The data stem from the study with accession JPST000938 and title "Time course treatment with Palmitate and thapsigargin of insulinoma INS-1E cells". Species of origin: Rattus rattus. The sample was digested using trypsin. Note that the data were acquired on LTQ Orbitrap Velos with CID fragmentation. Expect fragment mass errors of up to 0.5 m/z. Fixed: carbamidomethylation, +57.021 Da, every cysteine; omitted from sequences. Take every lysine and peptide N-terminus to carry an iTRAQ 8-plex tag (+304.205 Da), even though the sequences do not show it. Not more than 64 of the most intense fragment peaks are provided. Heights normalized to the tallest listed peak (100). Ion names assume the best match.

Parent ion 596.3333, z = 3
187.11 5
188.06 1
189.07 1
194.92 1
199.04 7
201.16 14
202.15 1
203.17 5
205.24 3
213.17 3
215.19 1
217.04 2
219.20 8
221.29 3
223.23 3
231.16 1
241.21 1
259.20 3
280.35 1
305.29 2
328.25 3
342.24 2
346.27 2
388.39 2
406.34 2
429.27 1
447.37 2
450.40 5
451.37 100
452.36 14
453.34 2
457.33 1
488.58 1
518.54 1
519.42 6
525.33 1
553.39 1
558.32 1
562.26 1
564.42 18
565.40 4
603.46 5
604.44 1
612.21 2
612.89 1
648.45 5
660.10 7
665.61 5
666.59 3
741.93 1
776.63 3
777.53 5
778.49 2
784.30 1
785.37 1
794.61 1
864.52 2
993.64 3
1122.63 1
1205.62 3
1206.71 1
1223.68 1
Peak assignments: {"451.37": "y1 +K", "564.42": "y2 +L", "665.61": "y3 +T", "406.34": "b1 +T", "519.42": "b2 +I", "648.45": "b3 +E", "864.52": "b5 +ES", "1122.63": "b7 +EE", "1223.68": "b8 +T", "776.63": "y4-H2O", "1205.62": "b8-H2O", "603.46": "b8-H2O²⁺", "452.36": "y1 M+1", "565.40": "y2 M+1", "666.59": "y3 M+1", "1206.71": "b8-H2O M+1"}
Best match: TIEESEETLK
Conf.: 99%
Other contenders: none
PTMs: only the fixed ones
Elemental formula: C63[13C]14H131N17[15N]2O28
Error: -2.3 ppm
Share of listed intensity explained: 59%
Cleavages seen: 7 of 9
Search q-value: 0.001
Stretches of unproven order: E4-S5